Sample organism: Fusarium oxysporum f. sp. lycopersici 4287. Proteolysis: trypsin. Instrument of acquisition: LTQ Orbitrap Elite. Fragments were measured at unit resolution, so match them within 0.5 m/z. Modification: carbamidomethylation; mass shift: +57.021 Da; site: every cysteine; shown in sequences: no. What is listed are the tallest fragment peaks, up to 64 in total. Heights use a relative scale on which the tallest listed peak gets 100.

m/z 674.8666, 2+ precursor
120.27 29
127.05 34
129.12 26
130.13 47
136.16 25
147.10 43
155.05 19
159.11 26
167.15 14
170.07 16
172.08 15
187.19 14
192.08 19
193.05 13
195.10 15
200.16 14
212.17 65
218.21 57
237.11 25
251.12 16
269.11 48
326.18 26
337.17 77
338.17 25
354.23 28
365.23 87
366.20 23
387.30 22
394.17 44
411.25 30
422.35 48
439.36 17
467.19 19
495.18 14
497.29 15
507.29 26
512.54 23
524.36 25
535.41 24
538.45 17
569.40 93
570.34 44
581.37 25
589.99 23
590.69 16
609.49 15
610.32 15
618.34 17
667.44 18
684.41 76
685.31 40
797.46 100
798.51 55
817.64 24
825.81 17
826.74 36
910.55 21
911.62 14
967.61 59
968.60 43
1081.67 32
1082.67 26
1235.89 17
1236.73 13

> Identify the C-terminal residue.
Residue: lysine (K).

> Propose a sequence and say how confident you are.
IGPNGLIDGFFAK (confidence 99%)

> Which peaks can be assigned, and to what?
| m/z | ion |
|---|---|
| 147.10 | y1 |
| 218.21 | y2 |
| 365.23 | y3 |
| 569.40 | y5 |
| 684.41 | y6 |
| 797.46 | y7 |
| 910.55 | y8 |
| 967.61 | y9 |
| 1081.67 | y10 |
| 589.99 | y11++ |
| 618.34 | y12++ |
| 439.36 | b5 |
| 129.12 | y1-H2O |
| 130.13 | y1-NH3 |
| 200.16 | y2-H2O |
| 422.35 | b5-NH3 |
| 535.41 | b6-NH3 |
| 354.23 | a4 |
| 411.25 | a5 |
| 524.36 | a6 |
| 120.27 | immonium F |
| 366.20 | y3 13C |
| 570.34 | y5 13C |
| 685.31 | y6 13C |
| 798.51 | y7 13C |
| 911.62 | y8 13C |
| 968.60 | y9 13C |
| 1082.67 | y10 13C |

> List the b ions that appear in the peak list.
b5.

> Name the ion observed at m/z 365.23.
m/z: 365.23 | Ion: y3 | Description: the last 3 residues (FAK), charge 1+

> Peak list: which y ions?
y1, y2, y3, y5, y6, y7, y8, y9, y10, y11 and y12.